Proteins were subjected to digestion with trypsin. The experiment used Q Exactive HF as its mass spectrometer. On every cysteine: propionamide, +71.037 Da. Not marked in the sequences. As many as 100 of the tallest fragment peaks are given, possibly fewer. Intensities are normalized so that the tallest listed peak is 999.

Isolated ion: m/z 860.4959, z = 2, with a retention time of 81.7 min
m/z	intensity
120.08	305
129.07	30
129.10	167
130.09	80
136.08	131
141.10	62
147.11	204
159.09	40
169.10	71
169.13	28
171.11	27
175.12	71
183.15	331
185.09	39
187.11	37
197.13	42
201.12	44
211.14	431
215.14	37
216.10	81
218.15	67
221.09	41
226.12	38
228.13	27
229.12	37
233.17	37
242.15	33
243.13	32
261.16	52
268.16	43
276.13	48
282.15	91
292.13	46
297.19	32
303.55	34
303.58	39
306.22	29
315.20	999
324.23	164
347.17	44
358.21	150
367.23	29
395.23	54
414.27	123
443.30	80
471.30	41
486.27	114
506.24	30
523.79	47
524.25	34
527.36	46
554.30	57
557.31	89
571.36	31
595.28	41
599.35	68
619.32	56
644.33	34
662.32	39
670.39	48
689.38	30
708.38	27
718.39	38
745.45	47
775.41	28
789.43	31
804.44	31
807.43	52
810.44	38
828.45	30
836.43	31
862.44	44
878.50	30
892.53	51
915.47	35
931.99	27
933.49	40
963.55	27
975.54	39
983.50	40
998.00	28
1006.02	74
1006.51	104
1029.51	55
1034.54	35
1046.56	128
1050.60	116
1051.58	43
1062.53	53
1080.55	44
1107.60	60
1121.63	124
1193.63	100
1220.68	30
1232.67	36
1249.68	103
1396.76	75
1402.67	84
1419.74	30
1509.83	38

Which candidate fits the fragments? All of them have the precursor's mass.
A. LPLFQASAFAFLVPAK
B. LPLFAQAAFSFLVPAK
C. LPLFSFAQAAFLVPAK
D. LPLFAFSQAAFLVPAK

Which one? A, LPLFQASAFAFLVPAK. Matched b and y ions stand at 22 for A, 15 for B, 15 for C and 15 for D.

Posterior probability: 99%
Annotation: 120.08 Imm-F, 129.10 y1-H2O+, 130.09 y1-NH3+, 141.10 int PA-CO, 147.11 y1+, 169.10 int PA, 169.13 int VP-CO, 183.15 a2+, 197.13 int VP, 201.12 y2-NH3+, 211.14 b2+, 218.15 y2+, 233.17 int LF-CO, 261.16 int LF, 268.16 int VPA, 276.13 int FQ, 297.19 y3-H2O+, 306.22 b3-H2O+, 315.20 y3+, 324.23 b3+, 347.17 int FQA, 358.21 int PLF, 414.27 y4+, 443.30 a4+, 471.30 b4+, 486.27 int PLFQ, 527.36 y5+, 557.31 int PLFQA, 571.36 a5+, 599.35 b5+, 670.39 b6+, 745.45 y7+, 810.44 b8-H2O+, 828.45 b8+, 892.53 y8+, 963.55 y9+, 975.54 b9+, 1046.56 b10+, 1050.60 y10+, 1121.63 y11+, 1193.63 b11+, 1232.67 y12-NH3+, 1249.68 y12+, 1396.76 y13+, 1509.83 y14+